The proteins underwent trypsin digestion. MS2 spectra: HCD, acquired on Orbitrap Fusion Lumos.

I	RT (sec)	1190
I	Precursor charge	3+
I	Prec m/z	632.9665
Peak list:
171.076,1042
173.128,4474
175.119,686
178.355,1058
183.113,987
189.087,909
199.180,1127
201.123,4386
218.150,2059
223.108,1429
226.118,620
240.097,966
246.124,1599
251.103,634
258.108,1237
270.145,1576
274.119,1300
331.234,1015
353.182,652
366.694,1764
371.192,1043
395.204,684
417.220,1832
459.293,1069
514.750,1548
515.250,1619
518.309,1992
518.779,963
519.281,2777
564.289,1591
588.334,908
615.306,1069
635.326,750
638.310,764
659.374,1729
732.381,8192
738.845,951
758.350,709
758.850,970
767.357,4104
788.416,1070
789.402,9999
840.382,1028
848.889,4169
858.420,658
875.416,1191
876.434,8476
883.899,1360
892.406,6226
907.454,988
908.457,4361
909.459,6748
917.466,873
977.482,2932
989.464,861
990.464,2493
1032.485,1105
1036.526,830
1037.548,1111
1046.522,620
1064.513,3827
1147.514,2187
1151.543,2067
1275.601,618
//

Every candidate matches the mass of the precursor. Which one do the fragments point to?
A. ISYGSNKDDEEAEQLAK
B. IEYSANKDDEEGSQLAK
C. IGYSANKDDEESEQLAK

A; ISYGSNKDDEEAEQLAK.

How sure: confident
Fragment ions:
173.128  a2
183.113  b2-18
201.123  b2
218.150  y2
223.108  internal-SY-28
240.097  internal-EQ-18
251.103  internal-SY
258.108  internal-EQ
331.234  y3
353.182  internal-EQL-18
371.192  internal-EQL
459.293  y4
588.334  y5
638.310  y11^2+
659.374  y6
738.845  y13^2+
758.350  y14-18^2+
758.850  y14-17^2+
767.357  y14^2+
788.416  y7
840.382  b15^2+
848.889  y15^2+
883.899  y16-17^2+
892.406  y16^2+
917.466  y8
1032.485  y9
1147.514  y10
1275.601  y11